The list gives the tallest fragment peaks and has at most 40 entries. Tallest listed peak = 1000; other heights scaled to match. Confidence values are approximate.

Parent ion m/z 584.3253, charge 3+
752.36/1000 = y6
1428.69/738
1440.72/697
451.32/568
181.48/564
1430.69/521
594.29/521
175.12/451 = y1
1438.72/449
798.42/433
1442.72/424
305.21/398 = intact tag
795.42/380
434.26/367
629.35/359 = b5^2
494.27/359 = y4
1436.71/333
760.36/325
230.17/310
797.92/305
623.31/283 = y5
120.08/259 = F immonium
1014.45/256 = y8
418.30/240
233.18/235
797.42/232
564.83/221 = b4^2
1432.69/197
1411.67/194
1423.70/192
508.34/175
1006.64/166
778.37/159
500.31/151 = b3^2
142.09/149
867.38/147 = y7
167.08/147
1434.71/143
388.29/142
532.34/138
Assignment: (tmtpro)-K(tmtpro)FDEEFTAR, 0.99
Mods: a TMTpro tag on the N-terminus and a TMTpro tag on K1
Precursor error: -0.3 ppm
Share of listed intensity explained: 29%
Observed mass: 1749.954 Da

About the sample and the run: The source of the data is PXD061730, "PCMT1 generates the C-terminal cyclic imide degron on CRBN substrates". The study covers Homo sapiens and Mus musculus. Sample conditions: run type: fraction series; material: hippocampus; tmt channels: wild type and Crbn knockout mice (4 each); fraction: 4. Peptides were produced with trypsin as the protease. Fragmentation was carried out by HCD, with Orbitrap Eclipse as the instrument.